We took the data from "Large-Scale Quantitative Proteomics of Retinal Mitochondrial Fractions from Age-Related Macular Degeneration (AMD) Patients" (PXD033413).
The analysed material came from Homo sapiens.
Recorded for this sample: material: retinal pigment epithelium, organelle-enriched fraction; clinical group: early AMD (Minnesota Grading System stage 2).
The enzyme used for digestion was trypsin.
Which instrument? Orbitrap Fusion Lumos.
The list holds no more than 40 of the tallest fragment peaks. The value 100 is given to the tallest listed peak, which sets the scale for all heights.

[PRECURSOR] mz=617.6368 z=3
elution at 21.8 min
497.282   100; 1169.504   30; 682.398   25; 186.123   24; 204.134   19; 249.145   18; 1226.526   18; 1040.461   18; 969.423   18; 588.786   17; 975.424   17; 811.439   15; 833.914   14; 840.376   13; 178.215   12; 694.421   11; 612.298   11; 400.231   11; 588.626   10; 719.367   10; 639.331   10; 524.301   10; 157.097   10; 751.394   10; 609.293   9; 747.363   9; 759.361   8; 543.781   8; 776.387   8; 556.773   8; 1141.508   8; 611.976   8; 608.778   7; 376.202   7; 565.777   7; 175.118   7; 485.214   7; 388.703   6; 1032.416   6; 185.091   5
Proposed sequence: SPGTRPEDEAEGKPPQR (prob. 0.99)
Mods: none
Chemical formula: C76H123N25O29
Monoisotopic mass: 1849.8919 Da
Matched intensity: 62%
Protein's organism: Homo sapiens
Precursor neutral mass: 1849.889 Da
Labelled peaks:
497.282   100 y4; 1169.504   30 b11; 682.398   25 y6; 186.123   24 GK internal; 204.134   19 n/a; 249.145   18 y4++; 1226.526   18 b12; 1040.461   18 b10; 969.423   18 b9; 588.786   17 n/a; 975.424   17 n/a; 811.439   15 y7; 833.914   14 y15++; 840.376   13 b8; 178.215   12 n/a; 694.421   11 n/a; 612.298   11 n/a; 400.231   11 y3; 588.626   10 y16+++; 719.367   10 n/a; 639.331   10 n/a; 524.301   10 n/a; 157.097   10 a2; 751.394   10 n/a; 609.293   9 n/a; 747.363   9 n/a; 759.361   8 n/a; 543.781   8 n/a; 776.387   8 n/a; 556.773   8 n/a; 1141.508   8 a11; 611.976   8 n/a; 608.778   7 n/a; 376.202   7 n/a; 565.777   7 n/a; 175.118   7 y1; 485.214   7 b9++; 388.703   6 n/a; 1032.416   6 n/a; 185.091   5 b2